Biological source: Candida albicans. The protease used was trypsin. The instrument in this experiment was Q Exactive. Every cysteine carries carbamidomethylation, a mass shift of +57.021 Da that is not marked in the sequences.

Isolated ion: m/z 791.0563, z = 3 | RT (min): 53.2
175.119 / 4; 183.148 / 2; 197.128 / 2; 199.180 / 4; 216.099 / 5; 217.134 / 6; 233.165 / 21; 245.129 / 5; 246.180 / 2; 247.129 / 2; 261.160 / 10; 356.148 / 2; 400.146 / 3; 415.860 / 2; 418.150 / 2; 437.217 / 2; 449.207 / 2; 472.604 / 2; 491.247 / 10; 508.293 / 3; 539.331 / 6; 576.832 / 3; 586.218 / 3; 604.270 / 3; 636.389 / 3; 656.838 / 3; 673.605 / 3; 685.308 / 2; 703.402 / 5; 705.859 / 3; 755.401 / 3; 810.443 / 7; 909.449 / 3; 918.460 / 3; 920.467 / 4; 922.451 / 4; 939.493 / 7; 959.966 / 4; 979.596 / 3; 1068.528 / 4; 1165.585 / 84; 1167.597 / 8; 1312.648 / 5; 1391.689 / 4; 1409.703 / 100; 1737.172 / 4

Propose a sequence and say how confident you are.
FLANSDSQVPFPEESSKGYLR (confidence 99%)

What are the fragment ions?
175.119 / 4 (y1); 183.148 / 2 (n/a); 197.128 / 2 (internal VP); 199.180 / 4 (n/a); 216.099 / 5 (internal SQ); 217.134 / 6 (internal PF-CO); 233.165 / 21 (a2); 245.129 / 5 (internal PF); 246.180 / 2 (n/a); 247.129 / 2 (n/a); 261.160 / 10 (b2); 356.148 / 2 (internal PEE); 400.146 / 3 (n/a); 415.860 / 2 (n/a); 418.150 / 2 (n/a); 437.217 / 2 (n/a); 449.207 / 2 (n/a); 472.604 / 2 (n/a); 491.247 / 10 (n/a); 508.293 / 3 (y4); 539.331 / 6 (n/a); 576.832 / 3 (n/a); 586.218 / 3 (n/a); 604.270 / 3 (n/a); 636.389 / 3 (y5); 656.838 / 3 (y11 2+); 673.605 / 3 (n/a); 685.308 / 2 (n/a); 703.402 / 5 (n/a); 705.859 / 3 (n/a); 755.401 / 3 (n/a); 810.443 / 7 (y7); 909.449 / 3 (n/a); 918.460 / 3 (n/a); 920.467 / 4 (n/a); 922.451 / 4 (y8-NH3); 939.493 / 7 (y8); 959.966 / 4 (n/a); 979.596 / 3 (n/a); 1068.528 / 4 (y9); 1165.585 / 84 (y10); 1167.597 / 8 (n/a); 1312.648 / 5 (y11); 1391.689 / 4 (y12-H2O); 1409.703 / 100 (y12); 1737.172 / 4 (n/a)